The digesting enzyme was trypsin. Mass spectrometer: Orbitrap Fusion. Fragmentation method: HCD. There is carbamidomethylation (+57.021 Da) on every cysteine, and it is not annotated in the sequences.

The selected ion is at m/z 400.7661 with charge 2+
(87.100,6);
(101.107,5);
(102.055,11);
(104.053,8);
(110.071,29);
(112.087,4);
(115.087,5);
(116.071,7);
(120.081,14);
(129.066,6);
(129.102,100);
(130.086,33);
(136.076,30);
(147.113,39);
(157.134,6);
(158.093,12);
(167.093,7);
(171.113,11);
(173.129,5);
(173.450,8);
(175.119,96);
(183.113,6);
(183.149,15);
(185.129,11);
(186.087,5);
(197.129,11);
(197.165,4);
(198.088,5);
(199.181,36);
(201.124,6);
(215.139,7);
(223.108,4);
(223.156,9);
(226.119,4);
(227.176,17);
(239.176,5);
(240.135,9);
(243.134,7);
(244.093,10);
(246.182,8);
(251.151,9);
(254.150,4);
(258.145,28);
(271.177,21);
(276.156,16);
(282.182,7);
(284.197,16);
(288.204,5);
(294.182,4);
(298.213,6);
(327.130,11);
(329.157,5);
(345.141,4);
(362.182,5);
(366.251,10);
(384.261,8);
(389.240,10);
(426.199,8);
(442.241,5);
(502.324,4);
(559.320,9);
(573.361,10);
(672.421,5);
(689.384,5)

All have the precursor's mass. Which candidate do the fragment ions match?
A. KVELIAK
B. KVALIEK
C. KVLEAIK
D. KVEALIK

B. Per candidate, the matched b and y ions number 3 for A, 5 for B, 3 for C and 3 for D.

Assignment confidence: 0.99
Fragment annotation: 101.107 a1+, 102.055 E immonium, 129.102 y1-H2O+, 130.086 y1-NH3+, 147.113 y1+, 258.145 y2-H2O+, 276.156 y2+, 282.182 b3-NH3+, 389.240 y3+, 502.324 y4+, 573.361 y5+